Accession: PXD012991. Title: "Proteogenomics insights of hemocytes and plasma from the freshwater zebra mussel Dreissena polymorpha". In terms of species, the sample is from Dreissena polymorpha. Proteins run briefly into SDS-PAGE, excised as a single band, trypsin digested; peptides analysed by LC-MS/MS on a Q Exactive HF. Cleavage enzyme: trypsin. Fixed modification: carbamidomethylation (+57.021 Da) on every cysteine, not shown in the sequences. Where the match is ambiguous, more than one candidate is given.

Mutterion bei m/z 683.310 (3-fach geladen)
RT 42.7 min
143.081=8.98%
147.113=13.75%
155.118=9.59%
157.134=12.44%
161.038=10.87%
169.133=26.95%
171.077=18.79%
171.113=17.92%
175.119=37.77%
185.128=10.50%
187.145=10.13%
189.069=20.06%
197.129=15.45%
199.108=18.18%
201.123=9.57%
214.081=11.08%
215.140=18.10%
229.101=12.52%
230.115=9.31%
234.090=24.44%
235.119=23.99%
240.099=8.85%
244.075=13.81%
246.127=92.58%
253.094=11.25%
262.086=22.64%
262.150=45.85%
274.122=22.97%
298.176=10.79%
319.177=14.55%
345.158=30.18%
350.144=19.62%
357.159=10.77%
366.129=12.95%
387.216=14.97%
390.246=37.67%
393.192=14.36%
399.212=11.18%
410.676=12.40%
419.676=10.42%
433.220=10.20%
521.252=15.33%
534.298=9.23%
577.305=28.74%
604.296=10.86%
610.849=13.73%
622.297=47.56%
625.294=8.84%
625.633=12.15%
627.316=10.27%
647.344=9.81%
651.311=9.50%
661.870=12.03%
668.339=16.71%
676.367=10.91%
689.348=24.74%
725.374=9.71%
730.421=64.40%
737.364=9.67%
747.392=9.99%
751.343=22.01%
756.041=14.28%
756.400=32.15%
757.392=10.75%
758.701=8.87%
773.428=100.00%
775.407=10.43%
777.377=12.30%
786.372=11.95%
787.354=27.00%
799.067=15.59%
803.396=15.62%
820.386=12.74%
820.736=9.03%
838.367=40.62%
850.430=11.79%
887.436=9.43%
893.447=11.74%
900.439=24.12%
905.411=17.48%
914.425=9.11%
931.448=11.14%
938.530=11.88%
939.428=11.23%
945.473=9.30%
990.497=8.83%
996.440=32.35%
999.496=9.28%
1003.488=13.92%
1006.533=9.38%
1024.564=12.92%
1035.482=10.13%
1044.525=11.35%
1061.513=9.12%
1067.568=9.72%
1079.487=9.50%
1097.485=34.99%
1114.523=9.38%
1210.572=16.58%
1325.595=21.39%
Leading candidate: CTLNPHDLTGTSETQMSR [0.99]
Mods: only the fixed ones; Molecular formula: C81H134N26O32S2; Backbone bonds with an ion: 13 of 17; Source protein: Lethal giant larvae homologue 2 domain-containing protein (DPMN_035225, A0A9D4RMQ0); Residues: 625-642; Order not fixed by the main ion series: C1-T2, L3-H6
Peak labels: 175.119 (y1), 234.090 (a2), 244.075 (b2-18), 262.086 (b2), 262.150 (y2), 350.144 (PHD internal), 357.159 (b3-18), 393.192 (y3), 410.676 (b7-18(2+)), 419.676 (b7(2+)), 521.252 (y4), 604.296 (y5-18), 622.297 (y5), 751.343 (y6), 838.367 (b7), 939.428 (y8), 996.440 (y9), 1079.487 (y10-18), 1097.485 (y10), 1210.572 (b11), 1325.595 (y12)